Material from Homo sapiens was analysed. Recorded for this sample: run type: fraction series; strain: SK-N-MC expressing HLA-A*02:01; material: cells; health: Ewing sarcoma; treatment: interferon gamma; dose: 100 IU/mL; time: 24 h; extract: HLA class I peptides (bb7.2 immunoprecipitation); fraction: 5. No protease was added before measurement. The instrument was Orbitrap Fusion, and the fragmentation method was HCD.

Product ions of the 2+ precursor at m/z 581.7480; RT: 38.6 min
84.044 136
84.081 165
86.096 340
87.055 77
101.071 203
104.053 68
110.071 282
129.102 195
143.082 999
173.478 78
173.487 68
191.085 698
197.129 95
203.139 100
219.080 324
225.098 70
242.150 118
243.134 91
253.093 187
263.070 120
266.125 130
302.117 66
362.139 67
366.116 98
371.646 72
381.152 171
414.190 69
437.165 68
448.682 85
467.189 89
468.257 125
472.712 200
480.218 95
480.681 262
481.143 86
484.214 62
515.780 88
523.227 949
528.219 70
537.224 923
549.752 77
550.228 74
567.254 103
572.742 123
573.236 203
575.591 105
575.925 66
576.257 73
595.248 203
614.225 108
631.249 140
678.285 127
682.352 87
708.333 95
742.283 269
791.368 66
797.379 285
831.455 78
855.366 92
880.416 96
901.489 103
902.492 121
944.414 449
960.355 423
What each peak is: [(203.139, "y2 +IA"), (468.257, "y4 +HQ"), (682.352, "y6 +VD"), (797.379, "y7 +D"), (944.414, "y8 +M[Oxidation]"), (472.712, "y8 2+"), (219.080, "b2 +SM"), (366.116, "b3 +M[Oxidation]"), (481.143, "b4 +D"), (960.355, "b8"), (480.681, "b8 2+"), (537.224, "b9 2+ +I"), (880.416, "y8-CH4SO"), (302.117, "b3-CH4SO"), (528.219, "b9-H2O 2+"), (191.085, "a2"), (549.752, "precursor-CH4SO 2+"), (572.742, "precursor-H2O 2+"), (573.236, "precursor-NH3 2+"), (225.098, "internal DH-CO"), (242.150, "internal QI"), (253.093, "internal DH"), (263.070, "internal M[Oxidation]D"), (266.125, "internal HQ"), (362.139, "internal M[Oxidation]DV"), (381.152, "internal DHQ"), (467.189, "internal DVDH"), (480.218, "internal VDHQ"), (84.044, "immonium Q-NH3"), (86.096, "immonium L/I"), (101.071, "immonium Q"), (104.053, "immonium M"), (110.071, "immonium H")]
Best candidate: SMM[Oxidation]DVDHQIA
Estimated probability: 0.99
Molecular formula: C46H75N13O18S2
Monoisotopic mass: 1161.4794 Da
Precursor mass error: +1.7 ppm
Backbone bonds with an ion: 6 of 9
Organism: Homo sapiens
Precursor neutral mass: 1161.481 Da
Residues whose order the peaks leave open: S1-M2, V5-D6, H7-Q8